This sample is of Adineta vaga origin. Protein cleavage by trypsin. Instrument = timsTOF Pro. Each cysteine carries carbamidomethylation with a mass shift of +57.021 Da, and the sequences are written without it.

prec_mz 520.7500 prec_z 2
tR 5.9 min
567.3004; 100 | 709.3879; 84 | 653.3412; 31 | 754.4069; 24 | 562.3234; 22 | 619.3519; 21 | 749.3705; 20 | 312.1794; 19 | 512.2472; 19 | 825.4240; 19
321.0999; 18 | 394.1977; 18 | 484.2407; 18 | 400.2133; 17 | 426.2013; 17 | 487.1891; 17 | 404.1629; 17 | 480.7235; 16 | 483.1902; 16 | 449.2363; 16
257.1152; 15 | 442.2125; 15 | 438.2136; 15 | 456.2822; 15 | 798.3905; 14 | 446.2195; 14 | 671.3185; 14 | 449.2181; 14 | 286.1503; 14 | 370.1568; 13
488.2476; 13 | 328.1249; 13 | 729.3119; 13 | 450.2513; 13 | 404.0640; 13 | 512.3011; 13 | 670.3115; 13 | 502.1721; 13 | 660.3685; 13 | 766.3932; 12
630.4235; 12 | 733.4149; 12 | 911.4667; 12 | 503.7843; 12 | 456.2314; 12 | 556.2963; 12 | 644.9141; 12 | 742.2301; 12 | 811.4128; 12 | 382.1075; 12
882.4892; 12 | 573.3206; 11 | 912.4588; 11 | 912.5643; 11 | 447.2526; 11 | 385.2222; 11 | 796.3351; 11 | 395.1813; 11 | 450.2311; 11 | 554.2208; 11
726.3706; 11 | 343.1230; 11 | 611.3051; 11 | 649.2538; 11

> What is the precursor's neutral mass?
Subtract 1.00728 from the m/z and multiply the result by 2: 1039.485 Da.

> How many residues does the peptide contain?
Number of residues: 8.

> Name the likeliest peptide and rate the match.
ESDFIHHR
Match probability: 98%

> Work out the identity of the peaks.
709.3879 [y5] | 562.3234 [y4] | 312.1794 [y2] | 449.2363 [y3] | 729.3119 [b6] | 456.2314 [y7 2+]

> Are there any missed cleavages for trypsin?
None were missed.

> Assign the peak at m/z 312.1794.
That peak, m/z 312.1794, is y2: the last 2 residues (HR), charge 1+.

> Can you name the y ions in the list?
y2, y3, y4, y5 and y7.

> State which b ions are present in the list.
b6.